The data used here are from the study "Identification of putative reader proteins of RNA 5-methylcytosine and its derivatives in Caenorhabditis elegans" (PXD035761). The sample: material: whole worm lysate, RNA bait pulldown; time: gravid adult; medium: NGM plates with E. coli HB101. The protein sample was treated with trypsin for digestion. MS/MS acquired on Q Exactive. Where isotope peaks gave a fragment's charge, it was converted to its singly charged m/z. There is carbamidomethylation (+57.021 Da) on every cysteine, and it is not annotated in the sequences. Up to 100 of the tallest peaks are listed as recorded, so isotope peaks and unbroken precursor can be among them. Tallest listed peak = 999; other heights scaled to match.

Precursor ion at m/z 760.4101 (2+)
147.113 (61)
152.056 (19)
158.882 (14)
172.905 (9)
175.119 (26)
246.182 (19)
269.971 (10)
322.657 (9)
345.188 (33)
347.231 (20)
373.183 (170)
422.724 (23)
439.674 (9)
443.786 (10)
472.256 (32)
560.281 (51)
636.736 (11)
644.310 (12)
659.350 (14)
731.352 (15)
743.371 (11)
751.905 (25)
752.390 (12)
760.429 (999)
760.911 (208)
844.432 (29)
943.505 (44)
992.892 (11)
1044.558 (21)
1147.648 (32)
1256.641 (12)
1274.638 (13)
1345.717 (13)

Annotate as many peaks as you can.
y1 (147.113); y2 (246.182); y3 (347.231); y10 (1147.648); b3 (373.183); b6 (731.352); b7 (844.432); b7(2+) (422.724); b8 (943.505); b8(2+) (472.256); b9 (1044.558); b11 (1274.638); y6-NH3 (659.350); y12-H2O (1345.717); b11-H2O (1256.641); a3 (345.188); precursor-NH3(2+) (751.905)

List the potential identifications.
RTDPNFIVTETVK [99%]

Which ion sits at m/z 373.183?
The annotation at m/z 373.183 is b3, which stands for the first 3 residues (RTD), charge 1+.

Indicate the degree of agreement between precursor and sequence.
The m/z calculates to 760.4094, so the error is +0.9 ppm.

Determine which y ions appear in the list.
y1, y2, y3 and y10.

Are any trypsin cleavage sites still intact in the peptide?
After R1; 1 in total.